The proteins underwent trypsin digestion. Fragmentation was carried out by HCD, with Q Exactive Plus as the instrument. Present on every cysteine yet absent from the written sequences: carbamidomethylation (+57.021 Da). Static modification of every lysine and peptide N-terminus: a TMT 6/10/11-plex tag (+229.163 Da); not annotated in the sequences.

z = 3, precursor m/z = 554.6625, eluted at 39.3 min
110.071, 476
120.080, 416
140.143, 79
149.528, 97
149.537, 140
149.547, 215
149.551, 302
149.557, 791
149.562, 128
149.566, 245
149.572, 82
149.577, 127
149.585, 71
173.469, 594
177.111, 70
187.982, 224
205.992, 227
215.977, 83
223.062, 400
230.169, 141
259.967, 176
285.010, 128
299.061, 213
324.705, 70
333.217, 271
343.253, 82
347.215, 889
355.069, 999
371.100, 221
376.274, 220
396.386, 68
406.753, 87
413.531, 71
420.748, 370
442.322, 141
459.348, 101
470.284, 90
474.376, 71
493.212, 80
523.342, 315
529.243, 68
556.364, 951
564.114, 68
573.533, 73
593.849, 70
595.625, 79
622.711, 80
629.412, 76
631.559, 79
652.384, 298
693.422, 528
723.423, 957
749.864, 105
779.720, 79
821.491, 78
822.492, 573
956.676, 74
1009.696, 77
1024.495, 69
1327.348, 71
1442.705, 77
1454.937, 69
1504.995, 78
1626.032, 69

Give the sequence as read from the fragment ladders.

A precursor at m/z 554.6625 with charge 3+ means a neutral mass of 1660.966 Da.

y series, read from the C-terminus, beginning at water plus a proton (19.018):
y1 376.274: +357.256 = K(+229.16)
y2 523.342: +147.068 = F
y3 652.384: +129.042 = E
y4 723.423: +71.039 = A
y5 822.492: +99.069 = V
MH+ exceeds the last y ion by 839.48, corresponding to a gap, left open

b series, N-terminal residue first, counted from a proton (1.007):
b1 343.253: +342.246 = L/I with the terminal +229.16
b2 442.322: +99.069 = V
b3 556.364: +114.042 = N
b4 693.422: +137.058 = H

Across the two ladders, b 693.422 to the complement of y 822.492: 147.07 = F

The spectrum matches LVNHFVAEFK, whose calculated mass is 1660.971 Da. The steps do not tell L from I, so the letters chosen there are not shown by the ladders.

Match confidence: near certain
Ions assigned: y_4 (723.423), b_3 (556.364), b_4^2 (347.215), y_5 (822.492), b_4 (693.422), Imm-H (110.071), Imm-F (120.080), b_5^2 (420.748), y_2 (523.342), y_3 (652.384), y_1 (376.274), b_2 (442.322), tag ion (230.169), b_6^2 (470.284), b_1 (343.253)